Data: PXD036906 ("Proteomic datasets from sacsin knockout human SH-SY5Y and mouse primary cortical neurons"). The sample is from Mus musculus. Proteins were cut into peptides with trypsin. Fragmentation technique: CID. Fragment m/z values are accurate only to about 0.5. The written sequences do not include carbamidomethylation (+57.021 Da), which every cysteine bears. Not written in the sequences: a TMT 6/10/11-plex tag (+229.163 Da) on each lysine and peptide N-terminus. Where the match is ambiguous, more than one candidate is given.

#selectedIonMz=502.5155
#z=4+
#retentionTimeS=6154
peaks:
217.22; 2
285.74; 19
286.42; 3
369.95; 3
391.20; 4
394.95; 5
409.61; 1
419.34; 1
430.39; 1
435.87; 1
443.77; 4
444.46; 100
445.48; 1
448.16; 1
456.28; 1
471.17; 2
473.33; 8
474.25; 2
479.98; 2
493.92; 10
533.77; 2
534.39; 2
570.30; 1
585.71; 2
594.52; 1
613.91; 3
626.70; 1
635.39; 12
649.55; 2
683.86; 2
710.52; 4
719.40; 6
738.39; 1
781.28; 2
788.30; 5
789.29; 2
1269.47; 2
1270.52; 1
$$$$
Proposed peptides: {"FAFDACNDVPAPPK": 0.99}
Modified residues: only the fixed ones; Formula: C86[13C]8H141N19[15N]2O25S; Calculated monoisotopic mass: 2006.0337 Da; Precursor error: -0.4 ppm; Explained intensity: 27%; Backbone bonds with an ion: 5 of 13; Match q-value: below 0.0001; Order taken from the database: F1-A5, C6-V9, P13-K14
Explained peaks: 285.74 is y3^2+ | 369.95 is y5^2+ | 391.20 is b5^2+ | 473.33 is y2 | 474.25 is y2 iso1 | 613.91 is y9^2+ | 635.39 is b9^2+ | 683.86 is b10^2+ | 719.40 is b11^2+